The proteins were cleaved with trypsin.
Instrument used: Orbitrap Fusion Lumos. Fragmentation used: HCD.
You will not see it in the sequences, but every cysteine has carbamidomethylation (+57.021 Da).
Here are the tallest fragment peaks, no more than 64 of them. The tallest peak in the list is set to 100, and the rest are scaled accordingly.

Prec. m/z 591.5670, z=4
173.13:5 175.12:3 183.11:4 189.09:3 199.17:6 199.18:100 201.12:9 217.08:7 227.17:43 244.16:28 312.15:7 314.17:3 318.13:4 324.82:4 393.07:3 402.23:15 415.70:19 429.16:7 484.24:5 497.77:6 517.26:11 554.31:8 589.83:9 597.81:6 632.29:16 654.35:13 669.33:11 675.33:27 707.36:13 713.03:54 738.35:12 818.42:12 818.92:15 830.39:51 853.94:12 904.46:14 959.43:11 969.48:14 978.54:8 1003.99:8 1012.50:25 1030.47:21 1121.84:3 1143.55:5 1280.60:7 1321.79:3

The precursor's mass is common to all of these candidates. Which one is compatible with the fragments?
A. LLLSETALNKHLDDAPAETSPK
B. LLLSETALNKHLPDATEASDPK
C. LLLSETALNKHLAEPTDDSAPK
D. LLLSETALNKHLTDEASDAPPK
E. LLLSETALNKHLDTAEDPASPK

Option C: LLLSETALNKHLAEPTDDSAPK. Matches (b and y ions) = 12 for A, 13 for B, 18 for C, 12 for D and 13 for E.

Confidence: 0.99
Interpreted peaks: [(173.13, "internal LS-CO"), (183.11, "internal LS-H2O"), (189.09, "internal SE-CO"), (199.18, "a2"), (201.12, "internal LS"), (217.08, "internal SE"), (227.17, "b2"), (244.16, "y2"), (314.17, "internal LAE"), (318.13, "internal SET"), (402.23, "y4"), (415.70, "y8++"), (429.16, "internal PTDD"), (517.26, "y5"), (632.29, "y6"), (675.33, "y19+++"), (707.36, "b20+++"), (713.03, "y20+++"), (818.42, "y15++"), (818.92, "y15++ isotope"), (830.39, "y8"), (853.94, "y16++"), (904.46, "y17++"), (959.43, "y9"), (1012.50, "y19++"), (1030.47, "y10"), (1143.55, "y11"), (1280.60, "y12")]